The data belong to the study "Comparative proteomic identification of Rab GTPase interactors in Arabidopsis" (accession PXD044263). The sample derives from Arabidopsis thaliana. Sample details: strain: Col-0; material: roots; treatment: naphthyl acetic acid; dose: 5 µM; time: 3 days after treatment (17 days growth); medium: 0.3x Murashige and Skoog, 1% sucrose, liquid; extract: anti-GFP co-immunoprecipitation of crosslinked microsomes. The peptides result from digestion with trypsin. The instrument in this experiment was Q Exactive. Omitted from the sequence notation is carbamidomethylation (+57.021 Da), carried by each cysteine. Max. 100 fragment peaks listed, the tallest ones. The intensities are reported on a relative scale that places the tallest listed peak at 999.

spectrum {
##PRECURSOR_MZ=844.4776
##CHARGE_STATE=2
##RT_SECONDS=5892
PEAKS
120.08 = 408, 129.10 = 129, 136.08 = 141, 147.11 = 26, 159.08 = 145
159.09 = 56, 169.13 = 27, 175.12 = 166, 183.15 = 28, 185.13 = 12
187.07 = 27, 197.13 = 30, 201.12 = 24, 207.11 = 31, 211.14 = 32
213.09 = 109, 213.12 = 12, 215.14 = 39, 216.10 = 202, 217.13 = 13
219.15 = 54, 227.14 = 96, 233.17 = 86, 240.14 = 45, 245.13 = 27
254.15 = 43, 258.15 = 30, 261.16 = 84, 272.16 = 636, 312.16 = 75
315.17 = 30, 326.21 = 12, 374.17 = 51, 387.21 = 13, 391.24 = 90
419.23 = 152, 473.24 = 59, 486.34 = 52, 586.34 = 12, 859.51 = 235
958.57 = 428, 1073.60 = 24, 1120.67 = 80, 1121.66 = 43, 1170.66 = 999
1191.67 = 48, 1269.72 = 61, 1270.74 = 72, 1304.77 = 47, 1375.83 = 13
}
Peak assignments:
mz,ion
120.08,imm F
159.08,b2
169.13,int. VP-CO
175.12,y1
185.13,int. AL
197.13,int. VP
213.09,int. PD
217.13,int. PF-CO
233.17,int. LF-CO
245.13,int. PF
254.15,b3-H2O
261.16,int. LF
272.16,b3
312.16,int. VPD
374.17,int. PFE
391.24,a4
419.23,b4
486.34,y4
859.51,y7
958.57,y8
1073.60,y9
1170.66,y10
1269.72,y11
1270.74,y11+i
Matches:
- SALFVPDVPFEVLVR, probability 0.99
Mods: none
Theoretical neutral mass: 1686.9345 Da
Bonds covered: 9 of 14
Order not fixed by the main ion series: S1-A2, P9-E11, V12-V14